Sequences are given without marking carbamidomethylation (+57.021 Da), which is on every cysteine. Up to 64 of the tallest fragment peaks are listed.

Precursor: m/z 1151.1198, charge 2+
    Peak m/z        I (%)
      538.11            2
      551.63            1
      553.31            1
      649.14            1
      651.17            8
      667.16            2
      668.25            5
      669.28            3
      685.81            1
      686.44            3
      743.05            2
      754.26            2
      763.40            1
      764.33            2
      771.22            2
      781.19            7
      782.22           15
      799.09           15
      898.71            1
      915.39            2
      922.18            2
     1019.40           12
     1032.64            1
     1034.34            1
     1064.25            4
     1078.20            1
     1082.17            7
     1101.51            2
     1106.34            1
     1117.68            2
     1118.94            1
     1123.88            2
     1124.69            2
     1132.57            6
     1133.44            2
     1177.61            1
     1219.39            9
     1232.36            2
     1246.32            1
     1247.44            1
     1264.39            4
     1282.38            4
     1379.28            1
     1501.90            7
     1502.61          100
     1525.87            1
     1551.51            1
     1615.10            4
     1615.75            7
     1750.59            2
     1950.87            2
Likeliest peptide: DNELTLIPSVSLPSNAVSLGFK
Assignment confidence: 0.90
Molecular formula: C103H169N25O34 | Theoretical neutral mass: 2300.2264 Da | Error: -0.6 ppm | Intensity explained: 77% | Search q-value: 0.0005 | Order taken from the database: D1-L6, P8-V10, S14-K22
Annotation: 651.17 = y13-H2O²⁺ or y13-NH3²⁺ | 668.25 = b6-H2O | 771.22 = a7 | 781.19 = b7-H2O | 782.22 = b7-NH3 | 799.09 = b7 | 922.18 = y9 | 1019.40 = y10 | 1064.25 = b10-H2O | 1082.17 = b10 | 1132.57 = y11 | 1133.44 = y11 13C | 1219.39 = y12 | 1264.39 = b12-H2O | 1282.38 = b12 | 1502.61 = y15 | 1615.75 = y16

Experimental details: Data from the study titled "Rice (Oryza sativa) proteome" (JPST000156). Taxonomy: Oryza sativa. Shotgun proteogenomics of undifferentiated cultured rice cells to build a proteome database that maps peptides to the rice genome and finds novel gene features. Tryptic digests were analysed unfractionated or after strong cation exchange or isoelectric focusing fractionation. Experimental condition: material: undifferentiated cultured cells; extract: tryptic digest; fraction: SCX fraction 1. Proteins were proteolysed with trypsin. The measurements were made on LTQ Orbitrap. Low-resolution MS/MS; allow 0.5 m/z on fragment masses.